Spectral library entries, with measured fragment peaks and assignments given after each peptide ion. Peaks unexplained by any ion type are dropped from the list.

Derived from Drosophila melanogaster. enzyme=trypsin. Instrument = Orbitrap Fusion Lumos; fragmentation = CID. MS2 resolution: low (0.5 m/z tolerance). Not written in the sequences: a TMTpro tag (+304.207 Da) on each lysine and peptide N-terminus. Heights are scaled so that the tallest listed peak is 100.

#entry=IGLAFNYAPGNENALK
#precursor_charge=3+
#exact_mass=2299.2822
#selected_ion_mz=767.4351
#mass/charge,Abundance,Annotation
451.35,42,y1
452.29,7,y1 isotope
542.50,61,b7 2+
564.41,20,y2
573.85,100,y8 2+
578.10,46,b8 2+
609.56,17,y9 2+
635.55,11,y3
659.52,7,b4
691.08,7,y10 2+
748.10,4,y11 2+
749.69,27,y4
833.56,6,b13 2+
869.30,64,b14 2+
920.65,10,b6
921.63,6,b6 isotope
925.78,23,b15 2+
1083.70,10,b7
1146.67,47,y8
1147.66,26,y8 isotope
1154.73,75,b8
1155.75,56,b8 isotope
//
How sure: very high, 99%

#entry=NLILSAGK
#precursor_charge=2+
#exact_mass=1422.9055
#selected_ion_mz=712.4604
#mass/charge,Abundance,Annotation
390.28,8,y5 2+
419.27,11,b1
451.37,23,y1
508.32,25,y2
532.40,25,b2
579.48,19,y3
617.37,7,a3
645.42,50,b3
666.43,46,y4
667.24,9,y4 isotope
703.69,100,prec-H2O 2+
758.52,29,b4
779.56,51,y5
845.59,12,b5
892.53,18,y6
898.56,8,b6-H2O
916.58,16,b6
973.58,11,b7
974.57,7,b7 isotope
987.71,7,y7-H2O
//
How sure: very high, 99%

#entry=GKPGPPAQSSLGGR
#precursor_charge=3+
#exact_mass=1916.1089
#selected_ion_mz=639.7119
#mass/charge,Abundance,Annotation
272.18,10,y3-NH3
362.18,9,b1
397.83,100,b2 2+
474.90,46,b4 2+
485.50,15,y10 2+
562.48,13,y12 2+
576.34,13,y6
671.61,14,b8 2+
704.37,8,y7
715.12,7,b9 2+
778.61,11,y13 2+
794.55,19,b2
872.27,41,b13 2+
969.53,20,y10
970.51,12,y10 isotope
1026.57,9,y11
1123.61,97,y12
1124.62,43,y12 isotope
//
How sure: very high, 99%

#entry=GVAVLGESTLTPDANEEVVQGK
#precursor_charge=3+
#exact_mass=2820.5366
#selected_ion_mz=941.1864
#mass/charge,Abundance,Annotation
372.82,7,b5 2+
401.31,8,b6 2+
451.32,14,y1
508.38,56,y2
509.38,9,y2 isotope
532.38,9,b3
616.42,12,b10 2+
619.39,8,y3-NH3
631.47,27,b4
636.44,42,y3
666.87,75,b11 2+
735.52,39,y4
736.58,11,y4 isotope
744.56,21,b5
745.39,65,y11 2+
796.03,48,y12 2+
834.50,13,y5
852.65,8,y13 2+
930.03,18,b16 2+
930.67,16,b7
963.66,15,y6
994.55,7,b17 2+
1017.71,10,b8
1035.28,21,b18-H2O 2+
1044.29,27,b18 2+
1092.69,8,y7
1093.58,22,b19 2+
1100.68,8,b9-H2O
1118.68,13,b9
1148.74,17,b20-H2O 2+
1157.88,14,b20 2+
1186.40,28,b21 2+
1206.75,11,y8
1213.74,14,b10-H2O
1230.94,11,y21 2+
1231.76,96,b10
1232.78,27,b10 isotope
1332.82,86,b11
1333.86,32,b11 isotope
1489.80,100,y11
1490.82,38,y11 isotope
1590.91,30,y12
1591.88,12,y12 isotope
//
How sure: very high, 99%

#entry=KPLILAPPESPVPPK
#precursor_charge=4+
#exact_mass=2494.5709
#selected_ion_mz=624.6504
#mass/charge,Abundance,Annotation
323.28,73,y3 2+
451.39,11,y1
548.44,10,y2
549.53,3,y2 isotope
587.59,14,b5 2+
645.49,34,y3
646.49,7,y3 isotope
784.63,10,b9 2+
827.98,22,b10 2+
926.05,100,b12 2+
//
How sure: very high, 98%

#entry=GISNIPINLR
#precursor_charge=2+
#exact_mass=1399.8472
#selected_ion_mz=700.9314
#mass/charge,Abundance,Annotation
362.27,7,b1
595.38,6,y5-NH3
612.49,26,y5
613.35,7,y5 isotope
658.50,9,b4-H2O
676.45,15,b4
692.07,100,prec-H2O 2+
789.60,33,b5
926.56,17,y8
999.73,6,b7
1226.75,12,b9
//
How sure: very high, 98%